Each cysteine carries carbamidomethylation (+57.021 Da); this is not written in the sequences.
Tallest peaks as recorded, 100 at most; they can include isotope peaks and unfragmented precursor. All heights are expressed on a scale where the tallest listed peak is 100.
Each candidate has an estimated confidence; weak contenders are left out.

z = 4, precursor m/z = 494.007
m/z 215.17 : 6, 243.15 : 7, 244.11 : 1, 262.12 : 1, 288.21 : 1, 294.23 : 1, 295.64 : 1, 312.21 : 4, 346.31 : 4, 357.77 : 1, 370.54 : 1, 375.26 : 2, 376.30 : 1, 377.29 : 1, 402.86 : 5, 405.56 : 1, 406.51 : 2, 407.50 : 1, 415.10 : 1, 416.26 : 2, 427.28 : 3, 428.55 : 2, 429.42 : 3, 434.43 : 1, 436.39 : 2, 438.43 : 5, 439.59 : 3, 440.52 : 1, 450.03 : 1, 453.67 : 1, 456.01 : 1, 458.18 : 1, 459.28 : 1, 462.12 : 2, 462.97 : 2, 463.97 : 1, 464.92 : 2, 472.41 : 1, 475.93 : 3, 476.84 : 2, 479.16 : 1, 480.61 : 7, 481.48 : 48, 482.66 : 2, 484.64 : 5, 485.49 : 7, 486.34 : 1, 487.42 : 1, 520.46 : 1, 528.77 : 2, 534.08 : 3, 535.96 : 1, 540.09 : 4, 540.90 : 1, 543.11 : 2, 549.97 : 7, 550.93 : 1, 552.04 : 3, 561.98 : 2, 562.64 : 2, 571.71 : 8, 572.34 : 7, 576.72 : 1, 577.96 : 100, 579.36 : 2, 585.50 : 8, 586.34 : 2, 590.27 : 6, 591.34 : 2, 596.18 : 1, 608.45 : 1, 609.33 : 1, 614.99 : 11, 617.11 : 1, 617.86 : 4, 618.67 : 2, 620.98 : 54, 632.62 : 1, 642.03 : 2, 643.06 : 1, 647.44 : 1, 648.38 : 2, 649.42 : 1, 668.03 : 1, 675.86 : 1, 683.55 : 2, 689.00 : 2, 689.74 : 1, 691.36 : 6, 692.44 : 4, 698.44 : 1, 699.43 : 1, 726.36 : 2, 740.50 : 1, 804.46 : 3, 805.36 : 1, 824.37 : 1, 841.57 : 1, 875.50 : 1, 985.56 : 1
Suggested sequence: IEIRPMMNIALTYDHR
Est. probability: 99%
Modified residues: none | Calculated monoisotopic mass: 1972.0023 Da | Intensity explained: 51% | Neutral mass: 1971.999 Da | Order not fixed by the main ion series: I3-M7, N8-I9, H15-R16
Identified fragments: y14+++ (577.96), y15+++ (620.98), y15-H2O+++ or y15-NH3+++ (614.99), b10++ (585.50), b2+ (243.15), b9++ (549.97), a2+ (215.17), y4+ (590.27), y5+ (691.36), y2+ (312.21), y9++ (552.04), y6+ (804.46), y3+ (427.28), b11++ (642.03), y6+ iso1 (805.36)

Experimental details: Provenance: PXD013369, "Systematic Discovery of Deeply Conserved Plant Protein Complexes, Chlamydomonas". This one is from Chlamydomonas reinhardtii. Recorded for this sample: run type: fraction series; strain: UTEX 2337 (cell wall-less); material: whole cells; extract: nuclear extract (CelLytic PN kit); method: size exclusion fractionation (BioSep-SEC-s4000), Orbitrap Fusion; fraction: 27. The enzyme used for digestion was trypsin. Low-resolution MS/MS; allow 0.5 m/z on fragment masses.